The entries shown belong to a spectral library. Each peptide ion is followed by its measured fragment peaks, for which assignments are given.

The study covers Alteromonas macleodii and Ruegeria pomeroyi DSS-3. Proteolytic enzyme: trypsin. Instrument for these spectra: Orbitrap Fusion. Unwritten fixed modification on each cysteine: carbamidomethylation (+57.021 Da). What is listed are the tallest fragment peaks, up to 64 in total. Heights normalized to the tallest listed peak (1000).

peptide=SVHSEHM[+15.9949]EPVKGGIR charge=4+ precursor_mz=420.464
402.247:1000 "y4"
159.113:768 "a2"
530.343:292 "y5"
498.589:274
169.134:219
363.736:210 "y7 2+"
726.459:202 "y7"
175.119:178 "y1"
476.919:96
354.144:92 "internal HSE"
246.105:89
432.670:84
339.155:83 "b6 2+"
324.169:81 "b3"
325.160:77
352.644:76
477.193:75 "b8 2+"
373.938:70 "y13 4+"
345.227:70 "y3"
646.350:62
400.670:62
319.621:60
703.278:59
380.672:54
374.189:51 "y13 4+ M+1"
367.214:51
225.099:42 "internal HS"
213.978:40
158.093:38 "y1-NH3"
Posterior probability: 99%

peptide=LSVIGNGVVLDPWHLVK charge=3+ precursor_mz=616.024
779.455:1000 "y6"
1106.635:509 "y9"
282.181:463 "b3-H2O"
1007.566:397 "y8"
201.123:381 "b2"
894.483:316 "y7"
187.144:315
185.165:286 "internal VI-CO"
173.128:269 "a2"
311.134:240
496.325:223 "y4"
283.139:201
598.393:192
229.093:188 "internal GNG"
633.349:167 "internal PWHLV"
534.283:167 "internal PWHL"
282.154:165
328.158:161
410.202:160
861.461:154
421.198:150 "internal PWH"
183.149:150
211.144:149
215.139:136
390.231:133 "y6 2+"
300.193:133 "b3"
375.169:131
396.223:126
159.113:126 "internal SV-CO"
424.219:125
172.071:124 "internal GN"
748.376:122
275.171:118
213.160:118 "internal VI"
183.113:116 "b2-H2O"
271.140:116 "internal NGV"
388.255:111
226.118:103
649.309:102
251.150:101 "internal HL"
187.108:99 "internal SV"
669.430:97
1433.788:95 "y13"
413.247:92
441.243:91
1262.726:89 "y11"
798.472:87
246.181:86 "y2"
359.264:83 "y3"
465.223:83
469.229:82
960.533:81
523.287:79
342.177:78 "internal IGNG"
495.291:74
340.186:72
427.226:72
204.134:71
300.163:70
310.149:69
762.388:66
339.202:64
510.266:60
682.405:59 "y5"
Posterior probability: 99%